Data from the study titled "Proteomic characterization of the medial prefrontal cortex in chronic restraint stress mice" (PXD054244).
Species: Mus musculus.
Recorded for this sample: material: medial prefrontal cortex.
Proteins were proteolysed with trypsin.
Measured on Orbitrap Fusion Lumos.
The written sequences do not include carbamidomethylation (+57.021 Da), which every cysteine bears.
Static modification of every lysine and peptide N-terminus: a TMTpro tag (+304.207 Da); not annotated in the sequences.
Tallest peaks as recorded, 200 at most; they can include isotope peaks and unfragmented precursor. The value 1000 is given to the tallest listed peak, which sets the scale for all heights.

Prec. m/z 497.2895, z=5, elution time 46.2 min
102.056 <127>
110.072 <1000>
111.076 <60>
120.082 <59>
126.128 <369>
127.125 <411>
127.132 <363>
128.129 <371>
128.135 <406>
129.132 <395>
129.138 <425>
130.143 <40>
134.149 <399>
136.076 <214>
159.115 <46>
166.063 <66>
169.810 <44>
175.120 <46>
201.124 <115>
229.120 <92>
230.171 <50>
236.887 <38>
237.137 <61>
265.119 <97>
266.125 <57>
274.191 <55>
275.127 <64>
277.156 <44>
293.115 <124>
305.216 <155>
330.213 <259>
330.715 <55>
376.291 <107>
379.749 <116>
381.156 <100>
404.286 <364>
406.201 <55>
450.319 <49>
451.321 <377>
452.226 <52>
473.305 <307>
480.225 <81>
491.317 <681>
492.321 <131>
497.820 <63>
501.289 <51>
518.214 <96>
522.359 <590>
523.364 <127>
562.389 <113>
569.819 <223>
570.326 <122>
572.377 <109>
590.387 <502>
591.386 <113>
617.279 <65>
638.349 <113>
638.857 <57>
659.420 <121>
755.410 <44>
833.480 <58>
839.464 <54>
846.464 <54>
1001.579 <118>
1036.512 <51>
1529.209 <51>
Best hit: VSVVEYLLHHGADVHAK
Confidence: near certain
Not ruled out: -
Chemical formula: C101[13C]14H182N26[15N]4O30; Mass error: +4.9 ppm; Intensity explained: 90%; Bond coverage: 10 of 16; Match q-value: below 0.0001; Protein: Poly [ADP-ribose] polymerase tankyrase-1 (Tnks, Q6PFX9); Position in protein: 690-706; Taxon: Mus musculus; Precursor neutral mass: 2481.411 Da; Residues whose order the peaks leave open: V4-L8, G11-D13
Interpreted peaks: immonium H 110.072; b2 491.317; y2 522.359; b3 590.387; reporter 129.138; reporter 127.125; reporter 128.135; reporter 134.149; reporter 129.132; y1 451.321; reporter 128.129; reporter 126.128; b1 404.286; reporter 127.132; b2-H2O 473.305; y3++ 330.213; y8++ 569.819; immonium Y 136.076; intact tag 305.216; b2 iso1 492.321; immonium E 102.056; y2 iso1 523.364; int EY 293.115; y8++ iso1 570.326; y3 659.420; y7 1001.579; y4++ 379.749; int VE-CO 201.124; a3 562.389; y9++ 638.349; b3 iso1 591.386; b3-H2O 572.377; a1 376.291; int HGAD 381.156; int EY-CO 265.119; int VE 229.120; int HH 275.127; int VH 237.137; immonium H iso1 111.076; int HGA 266.125; y3++ iso1 330.715; int EYL 406.201; y7++ 501.289; int YL 277.156; reporter 130.143